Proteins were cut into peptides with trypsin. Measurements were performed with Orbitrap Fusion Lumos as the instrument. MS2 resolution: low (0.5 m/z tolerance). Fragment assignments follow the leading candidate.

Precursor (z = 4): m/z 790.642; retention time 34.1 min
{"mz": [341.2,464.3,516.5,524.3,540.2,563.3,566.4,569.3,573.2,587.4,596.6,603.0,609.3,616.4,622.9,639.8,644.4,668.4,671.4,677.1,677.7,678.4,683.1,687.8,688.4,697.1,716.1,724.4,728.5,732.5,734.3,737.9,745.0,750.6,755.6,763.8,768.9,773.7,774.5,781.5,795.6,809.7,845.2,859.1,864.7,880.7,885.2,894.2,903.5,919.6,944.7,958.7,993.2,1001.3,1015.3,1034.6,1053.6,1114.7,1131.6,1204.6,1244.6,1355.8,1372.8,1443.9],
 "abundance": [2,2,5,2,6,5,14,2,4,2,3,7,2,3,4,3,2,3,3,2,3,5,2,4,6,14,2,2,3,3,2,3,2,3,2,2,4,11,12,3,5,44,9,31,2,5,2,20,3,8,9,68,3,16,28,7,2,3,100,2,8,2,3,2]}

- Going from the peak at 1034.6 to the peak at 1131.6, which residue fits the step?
  The residue mass of proline (P) is 97.1, which matches the gap of 97.0.

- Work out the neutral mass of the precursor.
  3158.539 Da. Working: subtract the proton mass 1.00728 from the m/z, then multiply by 4.

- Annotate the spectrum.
  464.3 y4, 563.3 y5, 678.4 y6, 919.6 y8, 1034.6 y9, 1131.6 y10, 566.4 y10++, 1244.6 y11, 622.9 y11++, 1372.8 y12, 1443.9 y13, 616.4 b6, 1204.6 b11, 603.0 b11++, 697.1 b13++, 773.7 b15++, 809.7 b16++, 859.1 b17++, 958.7 b19++, 1015.3 b20++, 1355.8 y12-NH3

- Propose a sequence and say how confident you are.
  RASEGDRVFADTSPGAVAQIPDQLDVTGMR (prob. 0.99)

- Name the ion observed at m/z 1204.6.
  m/z 1204.6 is identified as b11, representing the first 11 residues (RASEGDRVFAD), charge 1+.

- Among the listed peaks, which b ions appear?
  b6, b11, b13, b15, b16, b17, b19 and b20.

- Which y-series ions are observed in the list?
  y4, y5, y6, y8, y9, y10, y11, y12 and y13.